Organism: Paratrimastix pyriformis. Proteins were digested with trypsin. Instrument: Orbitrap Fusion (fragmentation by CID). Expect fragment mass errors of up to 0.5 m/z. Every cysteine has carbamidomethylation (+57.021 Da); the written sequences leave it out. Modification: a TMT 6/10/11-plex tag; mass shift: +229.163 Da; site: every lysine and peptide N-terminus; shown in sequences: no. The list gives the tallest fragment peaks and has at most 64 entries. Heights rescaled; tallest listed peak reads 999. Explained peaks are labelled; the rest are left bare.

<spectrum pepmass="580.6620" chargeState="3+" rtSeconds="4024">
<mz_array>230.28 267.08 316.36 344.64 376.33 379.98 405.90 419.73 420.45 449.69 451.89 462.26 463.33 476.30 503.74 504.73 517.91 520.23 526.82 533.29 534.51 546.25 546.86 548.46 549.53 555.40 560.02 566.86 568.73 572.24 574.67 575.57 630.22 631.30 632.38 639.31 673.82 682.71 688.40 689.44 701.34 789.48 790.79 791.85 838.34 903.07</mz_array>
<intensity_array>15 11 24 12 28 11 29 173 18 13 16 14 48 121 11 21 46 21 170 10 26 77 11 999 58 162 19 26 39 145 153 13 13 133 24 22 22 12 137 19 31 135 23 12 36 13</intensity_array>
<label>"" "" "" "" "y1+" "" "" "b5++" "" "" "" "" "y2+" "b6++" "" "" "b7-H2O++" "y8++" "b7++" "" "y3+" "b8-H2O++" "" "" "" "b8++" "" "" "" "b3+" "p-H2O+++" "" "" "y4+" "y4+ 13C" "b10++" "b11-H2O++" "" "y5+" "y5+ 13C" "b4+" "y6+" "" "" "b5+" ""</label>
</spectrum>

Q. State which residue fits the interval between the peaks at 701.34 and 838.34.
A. Delta = 137.00; match: histidine (H) (residue mass 137.06).

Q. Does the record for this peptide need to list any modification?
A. No.

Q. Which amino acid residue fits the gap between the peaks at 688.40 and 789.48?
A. A gap of 101.08 fits threonine (T), residue mass 101.05.

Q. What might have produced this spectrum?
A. {"NIDEHLTGPASK": "almost certain"}